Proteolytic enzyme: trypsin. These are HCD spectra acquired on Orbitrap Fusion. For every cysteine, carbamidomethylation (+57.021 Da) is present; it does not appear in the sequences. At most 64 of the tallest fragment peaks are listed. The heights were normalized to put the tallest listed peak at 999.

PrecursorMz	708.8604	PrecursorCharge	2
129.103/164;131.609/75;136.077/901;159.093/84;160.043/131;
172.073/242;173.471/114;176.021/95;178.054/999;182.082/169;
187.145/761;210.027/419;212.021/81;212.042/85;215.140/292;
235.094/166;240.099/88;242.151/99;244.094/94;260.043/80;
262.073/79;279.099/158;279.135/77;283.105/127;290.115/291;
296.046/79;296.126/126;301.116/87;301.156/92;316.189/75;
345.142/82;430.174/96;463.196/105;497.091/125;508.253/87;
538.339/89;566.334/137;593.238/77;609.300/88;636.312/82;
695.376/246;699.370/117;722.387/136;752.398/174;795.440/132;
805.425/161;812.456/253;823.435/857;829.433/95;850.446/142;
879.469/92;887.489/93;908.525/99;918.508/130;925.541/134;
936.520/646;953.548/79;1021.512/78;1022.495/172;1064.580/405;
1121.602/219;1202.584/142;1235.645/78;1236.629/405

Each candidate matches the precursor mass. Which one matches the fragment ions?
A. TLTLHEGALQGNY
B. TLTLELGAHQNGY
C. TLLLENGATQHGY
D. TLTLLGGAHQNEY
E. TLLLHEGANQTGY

A, that is, TLTLHEGALQGNY. b and y ions that find a matching peak: 13 for A, 7 for B, 5 for C, 5 for D and 4 for E.

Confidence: confident
Peaks accounted for: 136.08 imm(Y), 172.07 int. GN, 182.08 y1, 187.15 a2, 215.14 b2, 242.15 int. LQ, 279.10 y2-NH3, 296.13 y2, 316.19 b3, 463.20 y4-H2O, 538.34 a5, 566.33 b5, 695.38 b6, 752.40 b7, 795.44 a8, 805.43 b8-H2O, 823.44 b8, 908.53 a9, 918.51 b9-H2O, 936.52 b9, 1064.58 b10, 1121.60 b11, 1202.58 y11, 1235.65 b12